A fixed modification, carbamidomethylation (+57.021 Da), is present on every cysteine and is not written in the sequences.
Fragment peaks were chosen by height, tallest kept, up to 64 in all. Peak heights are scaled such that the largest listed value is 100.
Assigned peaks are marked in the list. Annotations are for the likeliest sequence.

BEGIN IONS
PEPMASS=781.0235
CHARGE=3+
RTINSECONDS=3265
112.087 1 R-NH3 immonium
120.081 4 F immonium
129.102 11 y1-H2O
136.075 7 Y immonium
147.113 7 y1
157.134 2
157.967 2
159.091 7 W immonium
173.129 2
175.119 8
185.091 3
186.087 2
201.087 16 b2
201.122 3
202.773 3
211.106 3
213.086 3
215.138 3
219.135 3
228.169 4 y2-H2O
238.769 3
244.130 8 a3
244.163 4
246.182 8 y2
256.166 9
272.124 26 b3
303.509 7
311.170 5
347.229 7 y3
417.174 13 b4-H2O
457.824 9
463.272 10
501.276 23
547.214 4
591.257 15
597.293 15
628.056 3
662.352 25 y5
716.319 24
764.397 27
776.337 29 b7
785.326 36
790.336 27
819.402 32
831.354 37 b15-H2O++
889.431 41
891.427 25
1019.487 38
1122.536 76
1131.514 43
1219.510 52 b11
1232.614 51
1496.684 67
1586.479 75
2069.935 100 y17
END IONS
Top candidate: (fo)-TAAYGHFGRDDPDFTWETVK
Reliability: doubtful

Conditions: Sampled organism(s): Chlamydomonas reinhardtii. Conditions of this sample: material: cells, membrane-enriched pellet; treatment: control (UV-B blocked); time: 16 h; medium: High Salt Medium. Protein cleavage by trypsin. Measured on Q Exactive HF.